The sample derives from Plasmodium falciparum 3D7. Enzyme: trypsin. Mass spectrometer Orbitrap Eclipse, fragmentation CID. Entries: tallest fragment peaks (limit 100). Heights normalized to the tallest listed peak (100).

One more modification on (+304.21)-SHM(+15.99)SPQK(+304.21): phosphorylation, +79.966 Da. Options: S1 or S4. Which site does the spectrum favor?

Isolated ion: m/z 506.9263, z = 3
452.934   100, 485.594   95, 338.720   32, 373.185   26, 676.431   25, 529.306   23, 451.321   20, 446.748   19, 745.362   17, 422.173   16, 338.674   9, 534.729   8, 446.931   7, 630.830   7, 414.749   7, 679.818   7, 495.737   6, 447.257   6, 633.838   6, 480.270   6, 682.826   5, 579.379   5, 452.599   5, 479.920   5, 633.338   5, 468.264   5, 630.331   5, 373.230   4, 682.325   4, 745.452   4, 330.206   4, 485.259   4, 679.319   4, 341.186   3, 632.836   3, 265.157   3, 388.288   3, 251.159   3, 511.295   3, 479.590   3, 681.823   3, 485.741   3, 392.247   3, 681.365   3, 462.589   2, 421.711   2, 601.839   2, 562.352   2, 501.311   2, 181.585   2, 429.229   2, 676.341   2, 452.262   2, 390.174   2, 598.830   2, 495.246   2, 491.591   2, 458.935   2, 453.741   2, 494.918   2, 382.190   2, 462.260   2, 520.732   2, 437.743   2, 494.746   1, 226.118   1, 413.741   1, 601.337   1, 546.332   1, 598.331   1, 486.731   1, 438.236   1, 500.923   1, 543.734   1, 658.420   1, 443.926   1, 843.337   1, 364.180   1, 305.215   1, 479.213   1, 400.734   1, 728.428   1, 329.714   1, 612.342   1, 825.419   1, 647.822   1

The site turns out to be S4: (+304.21)-SHM(+15.99)S(+79.97)PQK(+304.21). b3(2+) at 338.674, y5(2+) at 495.737 and b2 at 529.306: consistent with S4, not with S1.

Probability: 0.99
Annotation: 485.594 = precursor-CH4SO(3+); 338.720 = y3(2+); 373.185 = b4-H3PO4(2+); 676.431 = y3; 529.306 = b2; 451.321 = y1; 446.748 = y5-H3PO4(2+); 745.362 = b4-H3PO4; 422.173 = b4(2+); 338.674 = b3(2+); 534.729 = b6(2+); 495.737 = y5(2+); 579.379 = y2; 373.230 = y4-H3PO4(2+); 745.452 = y4-H3PO4; 330.206 = y3-NH3(2+); 265.157 = b2(2+); 511.295 = b2-H2O; 485.741 = b6-H3PO4(2+); 392.247 = b1; 421.711 = b5-H3PO4(2+); 562.352 = y2-NH3; 501.311 = a2; 676.341 = b3; 226.118 = internal PQ; 486.731 = y5-H2O(2+); 500.923 = precursor-H2O(3+); 658.420 = y3-H2O; 843.337 = b4; 305.215 = whole tag; 612.342 = b3-CH4SO; 825.419 = y4-H2O